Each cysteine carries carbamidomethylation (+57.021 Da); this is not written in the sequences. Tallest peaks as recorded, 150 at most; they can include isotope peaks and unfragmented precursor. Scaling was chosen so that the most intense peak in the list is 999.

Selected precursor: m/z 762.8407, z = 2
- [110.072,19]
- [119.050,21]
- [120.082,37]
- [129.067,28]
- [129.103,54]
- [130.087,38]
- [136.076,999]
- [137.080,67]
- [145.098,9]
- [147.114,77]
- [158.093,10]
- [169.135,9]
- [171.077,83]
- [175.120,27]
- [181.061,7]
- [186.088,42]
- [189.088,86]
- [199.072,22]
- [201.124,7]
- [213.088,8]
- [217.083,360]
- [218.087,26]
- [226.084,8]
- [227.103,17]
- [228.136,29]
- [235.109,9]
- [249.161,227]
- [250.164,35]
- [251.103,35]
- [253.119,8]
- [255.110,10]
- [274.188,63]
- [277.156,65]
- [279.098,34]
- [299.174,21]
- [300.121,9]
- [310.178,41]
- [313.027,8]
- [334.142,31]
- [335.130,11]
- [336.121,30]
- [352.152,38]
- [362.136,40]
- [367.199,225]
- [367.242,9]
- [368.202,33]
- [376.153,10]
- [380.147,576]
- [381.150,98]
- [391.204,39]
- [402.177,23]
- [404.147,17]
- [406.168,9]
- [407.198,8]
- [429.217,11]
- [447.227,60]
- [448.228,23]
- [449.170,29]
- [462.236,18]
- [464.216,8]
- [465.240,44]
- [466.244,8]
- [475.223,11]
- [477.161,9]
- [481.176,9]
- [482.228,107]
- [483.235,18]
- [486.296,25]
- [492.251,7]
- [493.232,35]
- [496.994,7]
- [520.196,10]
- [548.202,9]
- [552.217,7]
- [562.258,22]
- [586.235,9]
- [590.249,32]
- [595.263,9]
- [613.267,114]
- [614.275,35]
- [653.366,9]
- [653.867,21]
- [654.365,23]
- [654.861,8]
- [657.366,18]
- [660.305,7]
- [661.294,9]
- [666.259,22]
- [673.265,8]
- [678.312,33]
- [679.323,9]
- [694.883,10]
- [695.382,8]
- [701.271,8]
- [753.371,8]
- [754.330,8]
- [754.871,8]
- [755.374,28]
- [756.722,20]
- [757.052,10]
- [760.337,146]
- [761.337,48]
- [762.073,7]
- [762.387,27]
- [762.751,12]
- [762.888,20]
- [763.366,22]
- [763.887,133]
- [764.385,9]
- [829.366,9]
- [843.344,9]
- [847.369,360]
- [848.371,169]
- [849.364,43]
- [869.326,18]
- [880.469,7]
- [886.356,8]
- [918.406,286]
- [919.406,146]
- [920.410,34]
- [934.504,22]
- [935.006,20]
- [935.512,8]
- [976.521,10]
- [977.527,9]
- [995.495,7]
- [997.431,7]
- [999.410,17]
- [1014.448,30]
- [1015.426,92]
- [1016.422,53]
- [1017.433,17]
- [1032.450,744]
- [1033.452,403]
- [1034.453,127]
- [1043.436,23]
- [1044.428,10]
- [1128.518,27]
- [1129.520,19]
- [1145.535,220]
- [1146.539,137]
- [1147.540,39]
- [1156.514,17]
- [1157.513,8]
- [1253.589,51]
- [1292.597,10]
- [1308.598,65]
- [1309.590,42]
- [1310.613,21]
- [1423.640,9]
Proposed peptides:
  TDYINASFMDGYK | near certain, 99%
PTMs: none
Chemical formula: C68H97N15O23S
Calculated mass: 1523.6602 Da
Precursor error: +4.3 ppm
Explained intensity: 82%
Bonds covered: 11 of 12
Source protein: Tyrosine-protein phosphatase non-receptor type 9 (PTPN9, P43378)
Position in protein: 355-367
Precursor neutral mass: 1523.667 Da
What each peak is:
* 120.082 = imm F
* 129.103 = y1-18
* 130.087 = y1-17
* 136.076 = imm Y
* 137.080 = imm Y M+1
* 147.114 = y1
* 158.093 = internal-NA-28
* 186.088 = internal-NA
* 189.088 = a2
* 199.072 = b2-18
* 217.083 = b2
* 218.087 = b2 M+1
* 228.136 = internal-IN
* 235.109 = internal-SF
* 249.161 = internal-YI-28
* 250.164 = internal-YI-28 M+1
* 251.103 = internal-DY-28
* 277.156 = internal-YI
* 279.098 = internal-DY
* 299.174 = internal-INA
* 310.178 = y2
* 336.121 = internal-DGY
* 352.152 = a3
* 362.136 = b3-18
* 367.199 = y3
* 368.202 = y3 M+1
* 380.147 = b3
* 381.150 = b3 M+1
* 462.236 = internal-YINA
* 464.216 = y4-18
* 465.240 = a4
* 466.244 = a4 M+1
* 475.223 = b4-18
* 481.176 = internal-SFMD
* 482.228 = y4
* 483.235 = y4 M+1
* 493.232 = b4
* 590.249 = b5-17
* 595.263 = y5-18
* 613.267 = y5
* 614.275 = y5 M+1
* 660.305 = b6-18
* 678.312 = b6
* 754.330 = precursor-17^2+
* 760.337 = y6
* 761.337 = y6 M+1
* 829.366 = y7-18
* 847.369 = y7
* 848.371 = y7 M+1
* 918.406 = y8
* 919.406 = y8 M+1
* 920.410 = y8 M+2
* 1014.448 = y9-18
* 1015.426 = y9-17
* 1016.422 = y9-17 M+1
* 1017.433 = y9-17 M+2
* 1032.450 = y9
* 1033.452 = y9 M+1
* 1034.453 = y9 M+2
* 1128.518 = y10-17
* 1129.520 = y10-17 M+1
* 1145.535 = y10
* 1146.539 = y10 M+1
* 1147.540 = y10 M+2
* 1308.598 = y11
* 1309.590 = y11 M+1

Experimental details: This sample is of Homo sapiens origin. Peptides were fragmented with HCD.